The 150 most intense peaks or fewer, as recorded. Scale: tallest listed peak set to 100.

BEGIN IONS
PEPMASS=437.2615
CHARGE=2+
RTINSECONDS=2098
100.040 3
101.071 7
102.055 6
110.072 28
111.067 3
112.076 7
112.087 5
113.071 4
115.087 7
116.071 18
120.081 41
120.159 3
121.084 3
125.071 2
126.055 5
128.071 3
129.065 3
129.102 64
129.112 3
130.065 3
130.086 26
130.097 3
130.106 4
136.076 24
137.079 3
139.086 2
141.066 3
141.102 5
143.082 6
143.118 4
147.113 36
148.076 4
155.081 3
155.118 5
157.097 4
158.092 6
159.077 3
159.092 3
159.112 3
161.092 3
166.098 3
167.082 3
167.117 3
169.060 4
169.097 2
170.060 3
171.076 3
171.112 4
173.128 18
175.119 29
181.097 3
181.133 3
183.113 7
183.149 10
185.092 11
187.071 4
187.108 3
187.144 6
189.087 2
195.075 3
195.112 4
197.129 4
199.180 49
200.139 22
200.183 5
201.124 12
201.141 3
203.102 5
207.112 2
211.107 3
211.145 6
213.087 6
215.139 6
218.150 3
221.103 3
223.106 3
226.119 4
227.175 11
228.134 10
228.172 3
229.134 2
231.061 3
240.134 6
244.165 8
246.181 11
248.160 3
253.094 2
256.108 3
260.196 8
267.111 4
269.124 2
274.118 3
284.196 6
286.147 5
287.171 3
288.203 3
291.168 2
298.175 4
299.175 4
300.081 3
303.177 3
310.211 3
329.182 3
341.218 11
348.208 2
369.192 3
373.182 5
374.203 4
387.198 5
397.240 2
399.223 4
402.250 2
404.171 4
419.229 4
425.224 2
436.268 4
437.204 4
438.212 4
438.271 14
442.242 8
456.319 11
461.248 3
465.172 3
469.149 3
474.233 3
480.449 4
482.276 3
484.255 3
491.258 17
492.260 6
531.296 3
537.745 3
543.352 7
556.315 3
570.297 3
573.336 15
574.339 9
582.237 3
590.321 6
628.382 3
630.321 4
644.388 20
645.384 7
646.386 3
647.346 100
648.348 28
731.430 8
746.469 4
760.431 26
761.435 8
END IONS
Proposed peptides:
- ILGVSTQR (very high)
Calculated monoisotopic mass: 872.5080 Da
Mass error: +0.6 ppm
Share of listed intensity explained: 29%
Neutral mass: 872.508 Da
Residues whose order the peaks leave open: S5-T6
Peak annotations: 647.346 is y6, 199.180 is a2, 175.119 is y1, 648.348 is y6 iso1, 760.431 is y7, 491.258 is y4, 227.175 is b2, 761.435 is y7 iso1, 101.071 is immonium Q, 284.196 is b3, 158.092 is y1-NH3, 590.321 is y5, 492.260 is y4 iso1, 200.183 is a2 iso1, 112.087 is immonium R-NH3, 286.147 is y2-NH3, 387.198 is y3-NH3, 630.321 is y6-NH3, 129.112 is immonium R, 474.233 is y4-NH3, 303.177 is y2

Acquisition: The sample analysed here came from Drosophila melanogaster. The enzyme used for digestion was trypsin. Fragmentation by HCD; spectra measured on Q Exactive.